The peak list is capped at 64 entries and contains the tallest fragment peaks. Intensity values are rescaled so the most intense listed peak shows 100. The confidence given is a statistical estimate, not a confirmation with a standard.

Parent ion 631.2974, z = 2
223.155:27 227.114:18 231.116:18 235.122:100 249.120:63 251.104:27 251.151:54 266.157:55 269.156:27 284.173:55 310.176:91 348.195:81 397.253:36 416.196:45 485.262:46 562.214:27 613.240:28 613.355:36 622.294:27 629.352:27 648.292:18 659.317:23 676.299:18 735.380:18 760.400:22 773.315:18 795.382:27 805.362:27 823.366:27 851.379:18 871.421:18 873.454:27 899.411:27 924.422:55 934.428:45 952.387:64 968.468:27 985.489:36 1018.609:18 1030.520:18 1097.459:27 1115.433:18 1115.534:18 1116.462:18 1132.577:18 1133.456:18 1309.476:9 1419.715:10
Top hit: EFNERFEYK, probability 98%
Modifications: none
Formula: C58H80N14O18
Precursor mass error: +2.2 ppm
Fragment matches:
m/z 249.120: a2
m/z 310.176: y2
m/z 622.294: precursor-H2O^2
m/z 676.299: b5
m/z 805.362: b6-H2O
m/z 823.366: b6
m/z 871.421: y6
m/z 1097.459: b8-H2O

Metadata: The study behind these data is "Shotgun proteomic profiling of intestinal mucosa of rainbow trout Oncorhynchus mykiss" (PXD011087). The sample was obtained from Oncorhynchus mykiss. Sample conditions: material: posterior intestinal mucosa; treatment: Yersinia ruckeri biotype 1 (CSF007-82) bath exposure; time: 3 days post exposure; extract: FASP tryptic digest. The proteins were cleaved with trypsin. Instrument: TripleTOF 5600.